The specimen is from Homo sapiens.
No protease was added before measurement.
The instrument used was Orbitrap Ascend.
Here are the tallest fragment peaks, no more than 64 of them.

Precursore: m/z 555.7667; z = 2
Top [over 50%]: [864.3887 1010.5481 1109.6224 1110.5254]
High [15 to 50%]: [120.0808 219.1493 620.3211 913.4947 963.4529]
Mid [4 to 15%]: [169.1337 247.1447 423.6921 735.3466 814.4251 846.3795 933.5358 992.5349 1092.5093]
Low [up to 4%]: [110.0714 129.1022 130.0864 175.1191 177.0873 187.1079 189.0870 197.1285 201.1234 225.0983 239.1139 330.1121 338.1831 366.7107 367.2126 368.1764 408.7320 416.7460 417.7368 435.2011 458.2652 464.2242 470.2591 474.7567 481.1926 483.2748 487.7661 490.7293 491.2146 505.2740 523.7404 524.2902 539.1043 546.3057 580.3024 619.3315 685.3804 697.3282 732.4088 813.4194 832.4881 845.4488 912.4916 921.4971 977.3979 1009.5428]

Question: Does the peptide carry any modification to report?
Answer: None to report.

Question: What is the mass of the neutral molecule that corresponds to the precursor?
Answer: A neutral mass of 1109.519 Da follows from (m/z − 1.00728) × 2.

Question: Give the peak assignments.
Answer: 175.1191 y1 +R; 435.2011 y3 +ME; 620.3211 y5 +GK; 735.3466 y6 +D; 368.1764 y6 2+; 864.3887 y7 +E; 963.4529 y8 +V; 247.1447 b2 +FV; 491.2146 b4 +ED; 846.3795 y7-H2O; 423.6921 y7-H2O 2+; 219.1493 a2; 1110.5254 parent; 120.0808 imm(F)

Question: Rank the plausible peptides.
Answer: FVEDGKMER (99%)

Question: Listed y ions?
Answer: y1, y3, y5, y6, y7 and y8.

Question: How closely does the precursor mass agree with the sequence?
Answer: Taking 555.7660 as the calculated m/z, the error equals +1.2 ppm.